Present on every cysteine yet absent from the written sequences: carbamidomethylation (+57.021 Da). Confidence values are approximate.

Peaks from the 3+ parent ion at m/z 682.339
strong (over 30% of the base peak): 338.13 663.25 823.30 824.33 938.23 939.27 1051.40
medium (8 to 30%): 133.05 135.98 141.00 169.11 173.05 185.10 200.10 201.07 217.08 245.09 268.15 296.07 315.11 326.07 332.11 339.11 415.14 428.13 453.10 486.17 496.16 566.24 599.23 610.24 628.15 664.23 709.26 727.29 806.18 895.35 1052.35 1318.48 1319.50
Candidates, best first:
1. EALAQDVPAVIDCPIDYR	99%
Mods: only the fixed ones
Chemical formula: C89H141N23O30S
Matched intensity: 72%
Backbone bonds with an ion: 11 of 17
Source protein: Acetolactate synthase, large subunit (Tery_1928, Q113Z1)
Taxon: Trichodesmium erythraeum
Annotation:
- 338.13: y2
- 663.25: y5
- 823.30: y6
- 938.23: y7
- 1051.40: y8
- 939.27: y7 isotope
- 727.29: b7
- 610.24: b6-18
- 628.15: b6
- 201.07: b2
- 664.23: y5 isotope
- 1052.35: y8 isotope
- 135.98: Y immonium
- 296.07: b3-18
- 332.11: y5^2
- 453.10: y3
- 895.35: b9
- 1318.48: y11
- 496.16: b5-17
- 709.26: y12^2 or b7-18
- 1319.50: y11 isotope
- 806.18: y6-17 or b8-18
- 173.05: a2
- 566.24: y4

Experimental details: Organism of origin: Trichodesmium erythraeum IMS101. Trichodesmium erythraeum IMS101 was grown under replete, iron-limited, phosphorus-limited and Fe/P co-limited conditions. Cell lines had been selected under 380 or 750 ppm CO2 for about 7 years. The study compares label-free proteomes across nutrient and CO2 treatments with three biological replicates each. Sample details: strain: IMS101. The digesting enzyme was trypsin. Acquired on Orbitrap Fusion. MS2 resolution: low (0.5 m/z tolerance).